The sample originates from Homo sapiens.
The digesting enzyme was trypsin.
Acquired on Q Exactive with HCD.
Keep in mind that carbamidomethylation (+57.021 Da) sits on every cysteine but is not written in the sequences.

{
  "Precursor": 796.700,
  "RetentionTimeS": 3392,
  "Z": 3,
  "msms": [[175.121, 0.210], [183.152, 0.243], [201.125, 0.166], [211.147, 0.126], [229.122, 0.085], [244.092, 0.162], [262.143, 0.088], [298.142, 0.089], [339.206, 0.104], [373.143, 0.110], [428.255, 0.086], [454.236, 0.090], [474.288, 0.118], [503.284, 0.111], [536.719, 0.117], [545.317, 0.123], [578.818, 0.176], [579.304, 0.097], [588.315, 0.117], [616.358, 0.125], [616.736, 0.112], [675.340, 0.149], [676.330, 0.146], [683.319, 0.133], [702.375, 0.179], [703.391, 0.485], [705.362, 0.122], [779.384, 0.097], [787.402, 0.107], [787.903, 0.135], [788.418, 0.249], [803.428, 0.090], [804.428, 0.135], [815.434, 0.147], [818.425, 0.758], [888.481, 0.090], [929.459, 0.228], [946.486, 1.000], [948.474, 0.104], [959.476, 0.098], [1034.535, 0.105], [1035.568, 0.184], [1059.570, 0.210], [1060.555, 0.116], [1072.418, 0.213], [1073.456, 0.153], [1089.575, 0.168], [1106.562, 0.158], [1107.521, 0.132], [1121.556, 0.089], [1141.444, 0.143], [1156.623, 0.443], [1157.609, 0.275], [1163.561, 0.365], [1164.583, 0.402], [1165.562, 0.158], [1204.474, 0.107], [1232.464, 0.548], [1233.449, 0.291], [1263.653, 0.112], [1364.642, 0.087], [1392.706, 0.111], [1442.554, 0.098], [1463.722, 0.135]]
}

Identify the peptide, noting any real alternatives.
GPVYHENCDCPLQDSAAWLR
Confidence: firm
Next best: none

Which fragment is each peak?
175.121 → y1
474.288 → y3
545.317 → y4
616.358 → y5
703.391 → y6
818.425 → y7
946.486 → y8
1059.570 → y9
1156.623 → y10
578.818 → y10++
683.319 → b6
1072.418 → b9
536.719 → b9++
1232.464 → b10
616.736 → b10++
929.459 → y8-NH3
183.152 → PL-CO internal
211.147 → PL internal
339.206 → PLQ internal
454.236 → PLQD internal

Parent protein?
Protein O-glucosyltransferase 2 (POGLUT2, Q6UW63), residues 130 to 149.

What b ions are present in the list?
b6, b9 and b10.